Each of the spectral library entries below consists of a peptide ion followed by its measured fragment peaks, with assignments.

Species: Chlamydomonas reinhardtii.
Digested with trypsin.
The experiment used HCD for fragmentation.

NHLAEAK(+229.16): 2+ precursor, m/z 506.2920
110.071/29 <imm H>
112.087/4
136.075/3
158.092/6
165.077/2
166.061/6
173.149/2
175.118/14
179.091/4
190.060/2
207.087/12
217.071/8
218.055/6
223.154/9 <HL-CO internal>
224.113/11 <a2>
230.169/35 <cleaved tag>
232.140/21
235.069/2
235.082/86 <b2-NH3>
248.179/2
251.149/7 <HL internal>
252.095/2
252.108/100 <b2>
252.122/2
302.160/2
330.155/6
347.181/10 <b3-H2O>
348.165/12 <b3-NH3>
361.217/6
365.192/25 <b3>
376.274/23 <y1>
391.183/7
391.286/2
406.191/5
419.199/7 <b4-NH3>
419.993/2
428.203/18
434.225/7
447.311/39 <y2>
454.225/2
474.261/29
475.235/2
476.238/11
480.259/5
484.241/5
488.772/2
497.249/10
497.741/2
534.268/2
558.343/7 <y3-H2O>
576.354/25 <y3>
586.301/2
587.304/5
629.382/3 <y4-H2O>
647.390/78 <y4>
657.375/4
673.335/3
708.386/8
760.474/43 <y5>
780.371/10
790.388/2
791.394/4
855.401/2
945.364/3
Certainty: high, 99%

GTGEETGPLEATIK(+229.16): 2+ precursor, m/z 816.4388
110.071/9
112.087/11
136.075/5
141.065/9 <b2-H2O>
155.081/11 <GP internal>
159.076/17 <b2>
175.118/12
183.148/20 <PL-CO internal>
187.071/28 <GE internal>
198.087/17 <b3-H2O>
211.143/12 <PL internal>
213.086/9
216.097/8 <b3>
227.102/7
230.169/52 <cleaved tag>
241.081/5 <EE-H2O internal>
256.128/7 <TGP internal>
259.092/9 <EE internal>
268.164/5 <GPL internal>
270.107/9 <TGE-H2O internal>
276.166/5
282.107/5
288.118/9 <TGE internal>
298.102/7 <GEE-H2O internal>
299.133/6
316.112/14 <GEE internal>
327.129/13 <b4-H2O>
340.185/14 <PLE internal>
345.139/5 <b4>
353.144/5
369.212/6 <TGPL internal>
376.274/100 <y1>
381.138/5
397.207/7 <GPLE internal>
399.148/6
410.165/6
411.222/7 <PLEA internal>
428.175/5
438.160/6
456.170/6 <b5-H2O>
473.326/10
480.244/6
489.358/39 <y2>
557.217/6 <b6-H2O>
574.310/8
590.405/67 <y3>
596.228/6
630.346/5
643.434/6 <y4-H2O>
661.442/89 <y4>
687.393/7
689.384/6
699.368/10
717.378/14
772.475/15 <y5-H2O>
788.445/7
790.484/56 <y5>
903.567/16 <y6>
982.615/6 <y7-H2O>
1000.620/55 <y7>
1039.635/6 <y8-H2O>
1057.641/50 <y8>
1158.688/19 <y9>
1287.731/6 <y10>
Certainty: high, 99%

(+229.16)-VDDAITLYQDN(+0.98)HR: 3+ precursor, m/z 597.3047
110.071/19 <imm H>
112.087/16 <imm R-NH3>
120.081/10
136.075/51 <imm Y>
158.092/18 <y1-NH3>
175.118/79 <y1>
181.096/7
185.128/14 <AI internal>
187.144/17 <IT-CO internal>
197.128/34 <IT-H2O internal>
211.107/7
213.123/8
215.138/12 <IT internal>
230.169/48 <cleaved tag>
247.110/7
274.186/8
275.104/10
284.159/15
286.151/8
294.166/8 <y2-H2O>
304.161/10
312.155/18
312.177/100 <y2>
321.663/19
329.237/8 <b1>
361.218/34
376.274/34
398.700/10
407.704/9
422.733/7
426.269/12
427.203/7 <y3>
433.296/13
444.265/10 <b2>
476.245/14
486.230/8
490.317/7
498.264/16
524.270/8
542.229/10 <y4>
545.312/25
554.281/9
559.290/94 <b3>
602.331/7 <a4>
609.358/27
630.328/100 <b4>
637.352/17
642.322/7
644.379/23
670.289/19 <y5>
715.417/9 <a5>
717.349/13
743.412/36 <b5>
757.468/9
766.394/23
790.341/10
796.392/26
814.402/29
826.448/32 <b6-H2O>
833.351/29 <y6>
844.456/16 <b6>
886.504/11
946.434/10 <y7>
1047.481/10 <y8>
Certainty: high, 99%